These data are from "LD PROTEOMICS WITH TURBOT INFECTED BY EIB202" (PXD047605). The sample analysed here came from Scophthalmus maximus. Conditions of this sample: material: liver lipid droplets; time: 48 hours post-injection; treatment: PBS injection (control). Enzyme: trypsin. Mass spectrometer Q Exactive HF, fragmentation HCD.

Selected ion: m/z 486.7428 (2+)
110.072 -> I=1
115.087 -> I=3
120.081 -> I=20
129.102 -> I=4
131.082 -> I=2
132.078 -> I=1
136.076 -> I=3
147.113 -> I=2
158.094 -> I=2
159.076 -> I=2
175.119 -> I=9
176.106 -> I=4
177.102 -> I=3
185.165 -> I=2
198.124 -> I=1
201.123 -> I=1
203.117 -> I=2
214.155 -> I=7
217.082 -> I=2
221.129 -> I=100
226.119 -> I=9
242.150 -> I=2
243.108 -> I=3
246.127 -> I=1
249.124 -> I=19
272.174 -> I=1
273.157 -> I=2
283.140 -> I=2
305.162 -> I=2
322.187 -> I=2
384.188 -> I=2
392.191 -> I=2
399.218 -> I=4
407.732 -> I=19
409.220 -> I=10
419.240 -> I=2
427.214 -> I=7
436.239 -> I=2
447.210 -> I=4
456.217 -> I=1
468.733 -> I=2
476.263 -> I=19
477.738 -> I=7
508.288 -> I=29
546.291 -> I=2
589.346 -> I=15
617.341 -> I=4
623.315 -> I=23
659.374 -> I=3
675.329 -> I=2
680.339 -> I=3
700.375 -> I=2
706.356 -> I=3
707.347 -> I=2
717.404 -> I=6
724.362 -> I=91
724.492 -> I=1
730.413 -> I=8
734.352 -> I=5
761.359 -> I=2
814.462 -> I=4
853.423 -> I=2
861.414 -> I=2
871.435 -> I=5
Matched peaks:
175.119: y1 +R
322.187: y2 +F
409.220: y3 +S
508.288: y4 +V
623.315: y5 +D
724.362: y6 +T
871.435: y7 +F
249.124: b2 +TF
158.094: y1-NH3
305.162: y2-NH3
392.191: y3-NH3
706.356: y6-H2O
853.423: y7-H2O
427.214: y7-H2O²⁺
221.129: a2
477.738: p-H2O²⁺
217.082: internal TD
120.081: Imm-F
Shortlist:
* TFTDVSFR | 99%
Calculated monoisotopic mass: 971.4712 Da
Measured neutral mass: 971.471 Da
Order not fixed by the main ion series: none